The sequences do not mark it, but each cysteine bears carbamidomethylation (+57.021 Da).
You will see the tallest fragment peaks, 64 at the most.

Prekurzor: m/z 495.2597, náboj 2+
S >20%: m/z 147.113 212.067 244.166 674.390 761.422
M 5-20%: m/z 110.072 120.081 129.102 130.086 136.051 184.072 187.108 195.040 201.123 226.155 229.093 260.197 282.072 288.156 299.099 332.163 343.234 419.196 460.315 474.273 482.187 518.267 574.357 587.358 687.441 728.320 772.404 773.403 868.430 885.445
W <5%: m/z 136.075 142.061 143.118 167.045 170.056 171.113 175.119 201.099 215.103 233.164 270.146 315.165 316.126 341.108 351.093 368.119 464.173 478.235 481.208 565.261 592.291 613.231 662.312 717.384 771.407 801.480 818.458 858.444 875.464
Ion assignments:
y2 244.17
y1 147.11
y7 761.42
b2-NH3 212.07
y6 674.39
y1-H2O 129.10
b2 229.09
y3 343.23
y2-H2O 226.16
y1-NH3 130.09
y5 587.36
y4 474.27
int(SSLM) 419.20
int(SLM) 332.16
int(SL) 201.12
int(SSL) 288.16
b3-NH3 299.10
int(SSL-H2O) 270.15
y8 875.46
y8-NH3 858.44
b3 316.13
a2 201.10
Leading candidate: NNSSLMVPK
Confidence: 0.99
PTMs: none | Chemical formula: C41H72N12O14S | Calculated mass: 988.5012 Da | Error: +3.7 ppm | Protein: ATP-sensitive inward rectifier potassium channel 8 (KCNJ8, Q15842) | Location: 401-409 | Precursor neutral mass: 988.505 Da | Order not fixed by the main ion series: none

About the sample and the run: Taxonomy: Homo sapiens. Proteolysis: trypsin. Ion dissociation was performed by HCD.